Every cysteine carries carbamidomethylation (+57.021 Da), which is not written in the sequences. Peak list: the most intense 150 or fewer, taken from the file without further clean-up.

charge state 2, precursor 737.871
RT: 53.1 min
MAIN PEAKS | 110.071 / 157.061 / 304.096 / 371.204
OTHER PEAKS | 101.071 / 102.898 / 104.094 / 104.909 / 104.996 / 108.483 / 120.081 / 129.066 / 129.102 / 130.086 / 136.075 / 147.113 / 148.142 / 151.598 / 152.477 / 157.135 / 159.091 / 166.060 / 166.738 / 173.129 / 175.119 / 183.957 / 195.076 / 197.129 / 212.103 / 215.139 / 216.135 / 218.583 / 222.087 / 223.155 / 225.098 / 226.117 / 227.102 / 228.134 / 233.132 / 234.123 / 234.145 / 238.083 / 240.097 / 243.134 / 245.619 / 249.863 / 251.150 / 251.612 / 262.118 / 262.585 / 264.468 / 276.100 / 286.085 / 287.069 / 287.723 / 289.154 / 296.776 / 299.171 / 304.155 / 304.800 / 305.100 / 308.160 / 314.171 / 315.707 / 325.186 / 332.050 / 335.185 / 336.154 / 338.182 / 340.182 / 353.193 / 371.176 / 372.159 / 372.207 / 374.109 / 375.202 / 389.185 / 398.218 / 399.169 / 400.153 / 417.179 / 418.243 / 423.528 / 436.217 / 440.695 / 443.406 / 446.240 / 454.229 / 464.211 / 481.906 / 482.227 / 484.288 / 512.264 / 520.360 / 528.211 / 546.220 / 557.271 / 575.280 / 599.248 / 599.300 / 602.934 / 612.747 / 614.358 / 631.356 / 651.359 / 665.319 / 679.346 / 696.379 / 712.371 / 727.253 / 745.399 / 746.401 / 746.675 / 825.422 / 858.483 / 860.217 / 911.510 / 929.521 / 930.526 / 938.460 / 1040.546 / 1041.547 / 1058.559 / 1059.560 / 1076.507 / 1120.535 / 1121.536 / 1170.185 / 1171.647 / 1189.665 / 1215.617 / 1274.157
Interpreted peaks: imm. H = 110.071, imm. F = 120.081, y1-H2O = 129.102, y1-NH3 = 130.086, y1 = 147.113, internal LE-CO = 215.139, y2-H2O = 216.135, internal LH-CO = 223.155, internal HS = 225.098, internal LN = 228.134, internal NF-CO = 234.123, y2 = 234.145, internal LE = 243.134, internal LH = 251.150, internal NF = 262.118, a2 = 276.100, b2-H2O = 286.085, b2-NH3 = 287.069, internal ALN = 299.171, b2 = 304.096, b2 isotope = 305.100, internal LEA = 314.171, internal LHS = 338.182, y3-H2O = 353.193, y3 = 371.204, y3 isotope = 372.207, internal LNF = 375.202, a3 = 389.185, internal FLH = 398.218, b3-H2O = 399.169, b3-NH3 = 400.153, b3 = 417.179, internal ALNF = 446.240, y4 = 484.288, internal NFLH = 512.264, b4-H2O = 528.211, b4 = 546.220, b5-H2O = 599.248, y5 = 631.356, y6 = 745.399, y6 isotope = 746.401, y7 = 858.483, y8-H2O = 911.510, y8 = 929.521, y8 isotope = 930.526, y9-H2O = 1040.546, y9-H2O isotope = 1041.547, y9 = 1058.559, y9 isotope = 1059.560, y10 = 1171.647
Putative peptide: [Carbamyl]-Q[Deamidated]MLEALNFLHSK
Certainty: 0.99
Mods: carbamylation on the N-terminus and deamidation on Q1
Elemental formula: C65H103N17O20S
Theoretical neutral mass: 1473.7286 Da
Cleavages seen: 10 of 11
Source protein: Serine/threonine-protein kinase 10 (STK10, O94804)
Protein positions: 140-151
Neutral mass: 1473.727 Da
Order not fixed by the main ion series: Q1-M2

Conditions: The specimen is from Homo sapiens. The sample: clinical group: histologically normal; time: adult; material: natural killer cells; extract: basic reversed-phase peptide fractionation; method: basic reversed-phase fractionation, LTQ Orbitrap Velos; fraction: 11. Protein cleavage by trypsin. MS2 fragmentation method: HCD.